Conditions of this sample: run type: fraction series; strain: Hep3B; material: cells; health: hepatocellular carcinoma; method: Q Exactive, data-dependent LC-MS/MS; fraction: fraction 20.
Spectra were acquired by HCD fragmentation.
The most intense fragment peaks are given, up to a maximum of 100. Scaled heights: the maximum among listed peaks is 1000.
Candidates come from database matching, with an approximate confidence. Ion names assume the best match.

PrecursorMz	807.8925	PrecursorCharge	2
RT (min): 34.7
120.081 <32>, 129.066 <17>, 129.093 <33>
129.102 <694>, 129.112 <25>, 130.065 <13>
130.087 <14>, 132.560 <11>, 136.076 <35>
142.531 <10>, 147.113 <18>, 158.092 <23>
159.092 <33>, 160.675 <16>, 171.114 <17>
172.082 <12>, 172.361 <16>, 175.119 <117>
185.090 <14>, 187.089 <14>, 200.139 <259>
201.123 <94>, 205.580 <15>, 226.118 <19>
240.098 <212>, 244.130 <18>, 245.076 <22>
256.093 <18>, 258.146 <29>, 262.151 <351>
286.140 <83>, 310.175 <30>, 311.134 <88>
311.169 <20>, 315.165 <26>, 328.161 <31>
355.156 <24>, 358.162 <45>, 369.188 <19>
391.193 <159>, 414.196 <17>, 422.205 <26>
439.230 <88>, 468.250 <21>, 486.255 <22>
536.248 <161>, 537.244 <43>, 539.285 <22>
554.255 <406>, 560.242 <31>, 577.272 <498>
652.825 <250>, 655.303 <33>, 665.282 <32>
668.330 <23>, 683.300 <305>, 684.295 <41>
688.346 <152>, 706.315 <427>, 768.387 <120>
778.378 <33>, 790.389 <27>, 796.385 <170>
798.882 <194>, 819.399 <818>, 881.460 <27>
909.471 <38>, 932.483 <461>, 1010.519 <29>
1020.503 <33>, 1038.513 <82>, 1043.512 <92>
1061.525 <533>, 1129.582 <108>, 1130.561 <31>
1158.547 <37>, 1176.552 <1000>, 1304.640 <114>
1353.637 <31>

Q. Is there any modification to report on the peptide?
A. Yes. Modification(s): cyclisation to pyroglutamate on the N-terminus.

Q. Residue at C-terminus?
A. Arginine, symbol R.

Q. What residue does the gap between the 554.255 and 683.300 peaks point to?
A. Gap 129.045: glutamate (E), residue mass 129.043.

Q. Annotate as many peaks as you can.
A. {"y1 +R": 175.119, "y2 +S": 262.151, "y3 +E": 391.193, "y4 +W": 577.272, "y5 +E": 706.315, "y6 +L": 819.399, "y7 +I": 932.483, "y8 +E": 1061.525, "y9 +D": 1176.552, "y10 +K": 1304.640, "y10++": 652.825, "y11++ +A": 688.346, "b2 +(pyro)-QQ": 240.098, "b3 +A": 311.134, "b4 +K": 439.230, "b5 +D": 554.255, "b6 +E": 683.300, "b7 +I": 796.385, "b8 +L": 909.471, "b9 +E": 1038.513, "b11 +WE": 1353.637, "y1-NH3": 158.092, "y4-NH3": 560.242, "y8-H2O": 1043.512, "y9-H2O": 1158.547, "b4-NH3": 422.205, "b5-H2O": 536.248, "b6-H2O": 665.282, "b7-H2O": 778.378, "b9-H2O": 1020.503, "a6": 655.303, "a7": 768.387, "a9": 1010.519, "precursor-H2O++": 798.882, "int(AK)": 200.139, "int(KD)": 244.130, "int(DE)": 245.076, "int(AKD)": 315.165, "int(DEI)": 358.162, "int(KDEI)": 486.255, "imm R": 129.112, "imm W": 159.092}

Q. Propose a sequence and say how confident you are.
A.
1. (pyro)-QQAKDEILEWESR 0.99

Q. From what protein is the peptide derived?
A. Sorting nexin-1 (SNX1, Q13596), residues 447 to 459.

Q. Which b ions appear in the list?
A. b2, b3, b4, b5, b6, b7, b8, b9 and b11.

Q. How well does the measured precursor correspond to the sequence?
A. The computed m/z is 807.8916; the error is therefore +1.2 ppm.

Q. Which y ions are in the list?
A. y1, y2, y3, y4, y5, y6, y7, y8, y9, y10 and y11.